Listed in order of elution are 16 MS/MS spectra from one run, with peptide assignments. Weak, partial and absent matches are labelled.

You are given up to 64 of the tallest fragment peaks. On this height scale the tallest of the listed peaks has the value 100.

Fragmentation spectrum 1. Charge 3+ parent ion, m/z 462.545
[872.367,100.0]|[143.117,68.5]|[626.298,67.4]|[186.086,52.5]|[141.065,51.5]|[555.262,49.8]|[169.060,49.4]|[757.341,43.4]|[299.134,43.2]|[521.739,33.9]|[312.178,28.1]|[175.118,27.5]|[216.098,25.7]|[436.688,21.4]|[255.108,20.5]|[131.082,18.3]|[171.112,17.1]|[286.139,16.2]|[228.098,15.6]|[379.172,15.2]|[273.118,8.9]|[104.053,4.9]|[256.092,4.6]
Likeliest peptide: ANSAGIDMANEHR [0.99]
Chemical formula: C54H88N20O21S | Matched intensity: 84% | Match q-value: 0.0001 | Protein match: Bifunctional protein PutA (putA, Q88D80) | Location: 615-627
Peak labels: y1 +R 175.118, y2 +H 312.178, y4 +NE 555.262, y5 +A 626.298, y6 +M 757.341, y6++ 379.172, y7 +D 872.367, y7++ 436.688, y9++ +GI 521.739, b2 +AN 186.086, b3 +S 273.118, b2-NH3 169.060, b3-H2O 255.108, b3-NH3 256.092, int(GI-CO) 143.117, int(GI) 171.112, int(SAG) 216.098, int(GID) 286.139, immonium M 104.053

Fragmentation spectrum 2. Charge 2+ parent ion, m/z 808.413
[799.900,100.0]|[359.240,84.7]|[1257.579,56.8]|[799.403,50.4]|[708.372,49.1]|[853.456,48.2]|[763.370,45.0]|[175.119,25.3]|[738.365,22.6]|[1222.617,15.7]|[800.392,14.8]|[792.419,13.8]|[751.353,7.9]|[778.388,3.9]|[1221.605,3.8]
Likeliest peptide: AEYKRDHIEDLAR [0.90]
Chemical formula: C69H110N22O23 | Matched intensity: 85% | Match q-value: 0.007 | Protein match: DUF481 domain-containing protein (PP_1357, Q88N59) | Location: 199-211
Peak labels: y1 +R 175.119, y3 +LA 359.240, y7 853.456, y11++ 708.372, b6 763.370, b10 1257.579, p-H2O++ 799.403, p-NH3++ 799.900

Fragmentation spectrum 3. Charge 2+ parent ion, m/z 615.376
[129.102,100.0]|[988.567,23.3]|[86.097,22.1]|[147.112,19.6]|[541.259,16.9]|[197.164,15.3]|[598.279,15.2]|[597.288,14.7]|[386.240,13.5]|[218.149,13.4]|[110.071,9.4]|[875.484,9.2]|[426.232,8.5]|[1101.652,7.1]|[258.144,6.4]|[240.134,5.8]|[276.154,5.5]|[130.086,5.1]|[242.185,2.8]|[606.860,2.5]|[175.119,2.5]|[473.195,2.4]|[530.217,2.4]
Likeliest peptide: KLLTELQKEK [0.99]
Chemical formula: C55H100N14O17 | Matched intensity: 67% | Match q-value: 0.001 | Protein match: Tail-specific protease prc (prc, Q88M55) | Location: 408-417
Peak labels: y1 +K 147.112, y2 +E 276.154, y7 875.484, y8 +L 988.567, y9 +L 1101.652, b2 +KL 242.185, y1-H2O 129.102, y1-NH3 130.086, y2-H2O 258.144, y3-H2O 386.240, p-NH3++ 606.860, immonium L/I 86.097

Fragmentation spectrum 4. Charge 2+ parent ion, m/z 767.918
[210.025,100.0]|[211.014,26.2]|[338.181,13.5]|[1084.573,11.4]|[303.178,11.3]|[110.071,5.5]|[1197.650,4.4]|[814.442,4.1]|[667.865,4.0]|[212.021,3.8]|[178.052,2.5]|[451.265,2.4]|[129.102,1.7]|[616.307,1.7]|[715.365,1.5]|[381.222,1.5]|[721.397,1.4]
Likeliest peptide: SLHLGNVVVTPDQR [0.99]
Chemical formula: C66H111N21O21 | Matched intensity: 31% | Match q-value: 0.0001 | Protein match: Toluene tolerance protein (PP_4937, Q88D90) | Location: 135-148
Peak labels: y2 +QR 303.178, y5 +TPD 616.307, y6 +V 715.365, y7 +V 814.442, y10 +GNV 1084.573, y11 +L 1197.650, y12++ +H 667.865, b3 +SLH 338.181, b4 +L 451.265, b7 +GNV 721.397, immonium H 110.071

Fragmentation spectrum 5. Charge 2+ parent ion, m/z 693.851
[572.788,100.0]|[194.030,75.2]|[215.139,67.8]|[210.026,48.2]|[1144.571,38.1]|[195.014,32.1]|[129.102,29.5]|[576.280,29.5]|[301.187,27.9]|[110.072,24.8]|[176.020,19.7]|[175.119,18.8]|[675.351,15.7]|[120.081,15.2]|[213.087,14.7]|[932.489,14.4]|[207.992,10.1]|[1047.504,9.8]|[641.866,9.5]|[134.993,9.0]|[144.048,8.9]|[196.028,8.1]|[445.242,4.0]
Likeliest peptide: EIPDGSLVMGSPGK [0.99]
Chemical formula: C59H99N15O21S | Matched intensity: 56% | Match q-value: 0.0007 | Protein match: Gamma carbonic anhydrase family protein (PP_1454, Q88MW4) | Location: 125-138
Peak labels: y3 +PGK 301.187, y5 +GS 445.242, y6 +M 576.280, y7 +V 675.351, y10 +GSL 932.489, y11 +D 1047.504, y12 +P 1144.571, y12++ 572.788, y1-H2O 129.102, a2 215.139, int(PD) 213.087

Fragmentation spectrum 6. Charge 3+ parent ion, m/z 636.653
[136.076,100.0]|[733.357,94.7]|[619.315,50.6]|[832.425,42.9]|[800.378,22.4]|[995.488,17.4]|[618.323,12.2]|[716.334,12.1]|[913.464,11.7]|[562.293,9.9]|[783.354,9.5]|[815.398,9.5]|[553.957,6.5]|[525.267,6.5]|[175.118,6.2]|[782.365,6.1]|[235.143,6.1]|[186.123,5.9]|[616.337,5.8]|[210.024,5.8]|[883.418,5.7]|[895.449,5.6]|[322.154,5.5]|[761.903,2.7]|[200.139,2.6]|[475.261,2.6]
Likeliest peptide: QVSNLEELYVNGSQTAR [0.99]
Chemical formula: C80H130N24O30 | Matched intensity: 88% | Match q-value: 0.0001 | Protein match: Cysteine desulfurase IscS (iscS, Q88PK8) | Location: 280-296
Peak labels: y1 +R 175.118, y4 +QTA 475.261, y5 +S 562.293, y6 +G 619.315, y7 +N 733.357, y8 +V 832.425, y9 +Y 995.488, b7 800.378, b8 +L 913.464, y7-NH3 716.334, y8-NH3 815.398, b5-NH3 525.267, b7-H2O 782.365, b7-NH3 783.354, b8-H2O 895.449, a2 200.139, immonium Y 136.076

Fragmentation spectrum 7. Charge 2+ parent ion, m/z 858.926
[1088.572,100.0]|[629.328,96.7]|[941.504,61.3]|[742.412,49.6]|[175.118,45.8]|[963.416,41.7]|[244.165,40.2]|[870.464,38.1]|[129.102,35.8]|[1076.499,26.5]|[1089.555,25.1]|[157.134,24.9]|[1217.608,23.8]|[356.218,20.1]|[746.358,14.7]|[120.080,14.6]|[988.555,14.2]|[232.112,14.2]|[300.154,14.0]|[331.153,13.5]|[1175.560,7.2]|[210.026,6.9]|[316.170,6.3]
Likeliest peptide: ALDEAEFAQLPEEVR [0.99]
Chemical formula: C75H117N19O27 | Matched intensity: 64% | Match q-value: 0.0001 | Protein match: endopeptidase La (PP_0680, Q88Q18) | Location: 192-206
Peak labels: y1 +R 175.118, y5 629.328, y6 +L 742.412, y7 +Q 870.464, y8 +A 941.504, y9 +F 1088.572, y10 +E 1217.608, b3 +ALD 300.154, a2 157.134, immonium F 120.080

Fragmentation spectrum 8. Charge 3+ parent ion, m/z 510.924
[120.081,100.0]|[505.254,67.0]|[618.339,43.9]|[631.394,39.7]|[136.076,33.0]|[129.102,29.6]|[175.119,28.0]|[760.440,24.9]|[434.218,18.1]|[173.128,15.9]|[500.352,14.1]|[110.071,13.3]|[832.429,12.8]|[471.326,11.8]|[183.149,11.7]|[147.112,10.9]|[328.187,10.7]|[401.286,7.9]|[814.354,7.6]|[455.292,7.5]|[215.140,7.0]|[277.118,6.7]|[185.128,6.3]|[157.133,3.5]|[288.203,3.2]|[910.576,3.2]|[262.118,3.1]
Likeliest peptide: LGEDNGLDVLAQMR [0.90]
Chemical formula: C63H107N19O23S | Matched intensity: 35% | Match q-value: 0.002 | Protein match: Alginate biosynthesis transcriptional regulatory protein AlgB (algB, Q88RJ6) | Location: 62-75
Peak labels: y1 +R 175.119, y3 +QM 434.218, y4 +A 505.254, y5 +L 618.339, y7 +DV 832.429, b8 814.354, int(LDV) 328.187

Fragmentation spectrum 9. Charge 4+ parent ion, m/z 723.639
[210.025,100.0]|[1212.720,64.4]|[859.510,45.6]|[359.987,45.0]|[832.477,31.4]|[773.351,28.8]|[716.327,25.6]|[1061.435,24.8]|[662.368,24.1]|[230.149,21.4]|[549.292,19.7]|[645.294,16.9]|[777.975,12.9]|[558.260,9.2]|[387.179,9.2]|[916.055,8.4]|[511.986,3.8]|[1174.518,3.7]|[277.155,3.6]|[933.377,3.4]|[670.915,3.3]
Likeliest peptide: RNDTASAGC(+57.02)QLYLTKPLGIGILTTAEK [0.99]
Chemical formula: C125H211N35O41S | Matched intensity: 71% | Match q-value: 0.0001 | Protein match: Selenide, water dikinase (selD, P59392) | Location: 163-189
Peak labels: y5 549.292, y6 +L 662.368, y8 +GI 832.477, y12 1212.720, y13++ +K 670.915, y15++ +LT 777.975, y16++ +Y 859.510, y17++ +L 916.055, b5 558.260, b6 +S 645.294, b7 +A 716.327, b8 +G 773.351, b8++ 387.179, b9 +C(+57.02) 933.377, b10 +Q 1061.435, b11 +L 1174.518, int(TK) 230.149, int(LY) 277.155

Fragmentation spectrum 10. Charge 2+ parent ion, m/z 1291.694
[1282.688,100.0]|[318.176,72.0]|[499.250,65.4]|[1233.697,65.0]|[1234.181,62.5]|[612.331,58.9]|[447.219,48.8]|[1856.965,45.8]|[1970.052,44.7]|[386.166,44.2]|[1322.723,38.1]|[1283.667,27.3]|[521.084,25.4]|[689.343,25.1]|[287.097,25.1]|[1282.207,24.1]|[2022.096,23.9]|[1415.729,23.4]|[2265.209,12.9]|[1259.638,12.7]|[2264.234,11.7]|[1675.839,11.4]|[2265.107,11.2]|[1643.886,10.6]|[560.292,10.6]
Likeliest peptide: DGNVLIINVVERPSVSSIEIEGNK isolated at M+1 [0.90]
Chemical formula: C111H189N31O39 | Matched intensity: 81%
Peak labels: y3 +GNK 318.176, y4 +E 447.219, y6 +EI 689.343, y12 1259.638, y13 +R 1415.729, y17 1856.965, y18 +I 1970.052, y23++ 1233.697, b3 +DGN 287.097, b4 +V 386.166, b5 +L 499.250, b6 +I 612.331, b12 1322.723, b19 2022.096, b21 +IE 2264.234, p-H2O++ 1282.207, p-NH3++ 1282.688

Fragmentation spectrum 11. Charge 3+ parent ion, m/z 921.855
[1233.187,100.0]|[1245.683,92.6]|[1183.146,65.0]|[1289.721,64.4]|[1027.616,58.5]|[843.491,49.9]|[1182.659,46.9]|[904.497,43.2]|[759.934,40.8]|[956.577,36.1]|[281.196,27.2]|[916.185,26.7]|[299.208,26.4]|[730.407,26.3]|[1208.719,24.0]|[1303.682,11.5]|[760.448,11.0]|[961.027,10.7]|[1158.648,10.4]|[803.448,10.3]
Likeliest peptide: GKLTGNAIRVPTPNVSMAILNLNLEK [0.90]
Chemical formula: C121H211N35O36S | Matched intensity: 89% | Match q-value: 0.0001 | Protein match: Glyceraldehyde-3-phosphate dehydrogenase (gapB, Q88KZ0) | Location: 371-396
Peak labels: y6 730.407, y7 +L 843.491, y8 +I 956.577, y9 +A 1027.616, y10 +M 1158.648, y11 +S 1245.683, y22++ 1182.659, y23++ +T 1233.187, y24++ +L 1289.721, b3 +GKL 299.208, b12 1208.719, b15++ +PNV 759.934, b16++ +S 803.448, b18++ +MA 904.497, b19++ +I 961.027, b3-H2O 281.196, p-NH3+++ 916.185

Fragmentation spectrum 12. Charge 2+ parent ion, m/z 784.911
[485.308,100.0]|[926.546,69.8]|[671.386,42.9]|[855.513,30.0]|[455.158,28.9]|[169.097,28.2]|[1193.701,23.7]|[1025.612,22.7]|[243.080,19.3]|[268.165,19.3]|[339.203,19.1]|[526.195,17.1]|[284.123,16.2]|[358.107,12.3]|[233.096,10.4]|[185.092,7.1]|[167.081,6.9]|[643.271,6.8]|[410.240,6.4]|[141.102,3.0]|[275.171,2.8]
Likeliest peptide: EMDPAVAAIWPLQK [0.99]
Chemical formula: C72H113N17O20S | Matched intensity: 97% | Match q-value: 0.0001 | Protein match: ProQ/FinO domain-containing protein (PP_2182, Q88KV7) | Location: 40-53
Peak labels: y2 +QK 275.171, y4 +PL 485.308, y5 +W 671.386, y7 +AI 855.513, y8 +A 926.546, y9 +V 1025.612, y11 +PA 1193.701, b6 643.271, b2-H2O 243.080, b3-H2O 358.107, b4-H2O 455.158, b5-H2O 526.195, a2 233.096, int(PA-CO) 141.102, int(PA) 169.097, int(PAV) 268.165, int(DPA) 284.123, int(PLQ) 339.203, int(PAVAA) 410.240

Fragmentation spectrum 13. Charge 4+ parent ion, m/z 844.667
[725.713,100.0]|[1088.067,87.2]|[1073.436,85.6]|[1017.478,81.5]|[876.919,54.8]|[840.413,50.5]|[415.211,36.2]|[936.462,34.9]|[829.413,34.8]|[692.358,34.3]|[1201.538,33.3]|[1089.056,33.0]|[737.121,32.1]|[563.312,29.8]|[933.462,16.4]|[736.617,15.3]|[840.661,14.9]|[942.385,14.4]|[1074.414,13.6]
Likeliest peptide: GFLDHGDEAMKPLVLHDIAEAVGMHESTISR [0.90]
Chemical formula: C146H231N41O47S2 | Matched intensity: 84% | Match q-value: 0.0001 | Protein match: RNA polymerase sigma-54 factor (rpoN, P0A171) | Location: 373-403
Peak labels: y5 563.312, y6 +E 692.358, y7 +H 829.413, y7++ 415.211, y9 +GM 1017.478, y16++ 876.919, y17++ +L 933.462, y20++ +PLV 1088.067, y20+++ 725.713, b9 942.385, b10 +M 1073.436, b11 +K 1201.538, p-NH3++++ 840.413, p-NH3++++ isotope 840.661

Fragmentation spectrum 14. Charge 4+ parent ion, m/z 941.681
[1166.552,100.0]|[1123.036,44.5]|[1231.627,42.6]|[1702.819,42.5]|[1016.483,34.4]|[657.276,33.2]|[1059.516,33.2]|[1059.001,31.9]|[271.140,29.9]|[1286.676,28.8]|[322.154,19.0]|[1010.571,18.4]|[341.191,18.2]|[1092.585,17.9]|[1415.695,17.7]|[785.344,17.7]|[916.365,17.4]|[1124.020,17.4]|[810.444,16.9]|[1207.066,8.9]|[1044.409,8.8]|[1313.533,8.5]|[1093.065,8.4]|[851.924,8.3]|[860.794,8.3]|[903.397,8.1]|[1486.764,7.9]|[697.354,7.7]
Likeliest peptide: AQAAADEQM(+15.99)QGETVSGAGDEISDAEFESLLDQLHGK [0.50]; alternatively AEAAAAEQM(+15.99)QAEGVSGEGDEITDAEFESLLDQLHGK isolated at M+1 [0.40]
More than one sequence is compatible with the scan.
Peak labels (best match): y3 +HGK 341.191, y6 +DQL 697.354, y7 +L 810.444, y9 +SL 1010.571, y11 +FE 1286.676, y12 +E 1415.695, y13 +A 1486.764, b3 +AQA 271.140, b7 657.276, b8 +Q 785.344

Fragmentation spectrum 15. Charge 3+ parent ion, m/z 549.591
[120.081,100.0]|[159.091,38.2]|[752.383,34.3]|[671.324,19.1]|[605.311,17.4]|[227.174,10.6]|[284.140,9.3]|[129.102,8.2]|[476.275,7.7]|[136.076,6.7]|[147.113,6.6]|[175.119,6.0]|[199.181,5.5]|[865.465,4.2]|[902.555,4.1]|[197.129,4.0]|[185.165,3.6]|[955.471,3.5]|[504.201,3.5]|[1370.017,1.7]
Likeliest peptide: MSESFAELFEESLK [0.90]
Chemical formula: C73H111N15O26S | Matched intensity: 61% | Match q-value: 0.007 | Protein match: 30S ribosomal protein S1 (rpsA, Q88M03) | Location: 19-32
Peak labels: y1 +K 147.113, y4 +ESL 476.275, y5 +E 605.311, y6 +F 752.383, y7 +L 865.465, y1-H2O 129.102, immonium F 120.081

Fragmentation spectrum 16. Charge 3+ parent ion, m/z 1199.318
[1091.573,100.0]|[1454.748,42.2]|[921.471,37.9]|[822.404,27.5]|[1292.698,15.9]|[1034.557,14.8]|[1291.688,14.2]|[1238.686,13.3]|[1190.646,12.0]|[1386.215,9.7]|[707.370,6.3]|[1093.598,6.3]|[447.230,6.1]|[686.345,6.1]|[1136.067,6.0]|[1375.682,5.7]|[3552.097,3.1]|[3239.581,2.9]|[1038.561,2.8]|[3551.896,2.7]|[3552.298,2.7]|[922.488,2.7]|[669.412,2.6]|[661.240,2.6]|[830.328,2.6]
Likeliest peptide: MTPLLLQQSIILFQDTSLVYTVGLVDFLNSAR [0.90]
Chemical formula: C165H267N39O48S | Matched intensity: 79% | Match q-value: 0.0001 | Protein match: Glutamate/aspartate import permease protein GltK (gltK, Q88NY4) | Location: 152-183
Peak labels: y4 447.230, y6 +FL 707.370, y7 +D 822.404, y8 +V 921.471, y9 +L 1034.557, y10 +G 1091.573, y11 +V 1190.646, y12 +T 1291.688, y13 +Y 1454.748, y23++ 1292.698

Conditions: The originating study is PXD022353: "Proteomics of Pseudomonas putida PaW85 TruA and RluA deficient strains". In terms of species, the sample is from Pseudomonas putida KT2440. Sample details: strain: PaW85 (KT2440 isogenic); material: whole cells; genotype: truA deletion; medium: M9 glucose + casamino acids; time: mid-log phase. The protein sample was treated with trypsin for digestion. Source instrument: LTQ Orbitrap XL.